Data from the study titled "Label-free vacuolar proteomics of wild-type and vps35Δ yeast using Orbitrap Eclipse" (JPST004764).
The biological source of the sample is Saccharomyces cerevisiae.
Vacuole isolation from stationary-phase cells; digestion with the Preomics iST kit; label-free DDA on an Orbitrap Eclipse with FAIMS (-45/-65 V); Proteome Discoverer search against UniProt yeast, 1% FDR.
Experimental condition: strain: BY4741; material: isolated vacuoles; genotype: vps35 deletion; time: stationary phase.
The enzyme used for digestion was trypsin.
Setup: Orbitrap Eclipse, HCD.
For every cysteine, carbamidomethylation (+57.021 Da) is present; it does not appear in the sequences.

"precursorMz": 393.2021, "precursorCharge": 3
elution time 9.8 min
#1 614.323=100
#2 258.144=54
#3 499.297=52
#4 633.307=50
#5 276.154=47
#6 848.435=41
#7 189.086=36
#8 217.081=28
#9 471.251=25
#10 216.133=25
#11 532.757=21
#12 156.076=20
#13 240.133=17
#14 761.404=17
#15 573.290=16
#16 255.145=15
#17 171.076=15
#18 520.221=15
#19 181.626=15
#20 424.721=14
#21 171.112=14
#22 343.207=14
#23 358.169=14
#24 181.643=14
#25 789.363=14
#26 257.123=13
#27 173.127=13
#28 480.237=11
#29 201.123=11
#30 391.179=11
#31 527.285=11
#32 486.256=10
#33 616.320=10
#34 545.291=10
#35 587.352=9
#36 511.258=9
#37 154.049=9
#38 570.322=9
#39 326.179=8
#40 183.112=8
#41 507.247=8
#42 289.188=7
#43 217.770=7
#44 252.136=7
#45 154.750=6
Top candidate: ISESKLEDEK (prob. 99%)
Modifications: none
Chemical formula: C49H84N12O21
Calculated monoisotopic mass: 1176.5874 Da
Precursor error: -2.5 ppm
Matched intensity: 39%
Cleavages seen: 8 of 9
Taxon: Saccharomyces cerevisiae
Observed mass: 1176.584 Da
Residues the ladder does not order: E9-K10
Ions assigned:
#1 614.323=100 "unknown"
#2 258.144=54 "y2-H2O"
#3 499.297=52 "unknown"
#4 633.307=50 "y5"
#5 276.154=47 "y2"
#6 848.435=41 "y7"
#7 189.086=36 "unknown"
#8 217.081=28 "unknown"
#9 471.251=25 "unknown"
#10 216.133=25 "unknown"
#11 532.757=21 "y9^2+"
#12 156.076=20 "unknown"
#13 240.133=17 "unknown"
#14 761.404=17 "y6"
#15 573.290=16 "unknown"
#16 255.145=15 "unknown"
#17 171.076=15 "unknown"
#18 520.221=15 "y4"
#19 181.626=15 "unknown"
#20 424.721=14 "y7^2+"
#21 171.112=14 "unknown"
#22 343.207=14 "unknown"
#23 358.169=14 "unknown"
#24 181.643=14 "unknown"
#25 789.363=14 "unknown"
#26 257.123=13 "unknown"
#27 173.127=13 "a2"
#28 480.237=11 "y8-H2O^2+"
#29 201.123=11 "b2"
#30 391.179=11 "y3"
#31 527.285=11 "b5-H2O"
#32 486.256=10 "KLED internal"
#33 616.320=10 "unknown"
#34 545.291=10 "b5"
#35 587.352=9 "unknown"
#36 511.258=9 "unknown"
#37 154.049=9 "unknown"
#38 570.322=9 "unknown"
#39 326.179=8 "unknown"
#40 183.112=8 "b2-H2O"
#41 507.247=8 "unknown"
#42 289.188=7 "unknown"
#43 217.770=7 "unknown"
#44 252.136=7 "unknown"
#45 154.750=6 "unknown"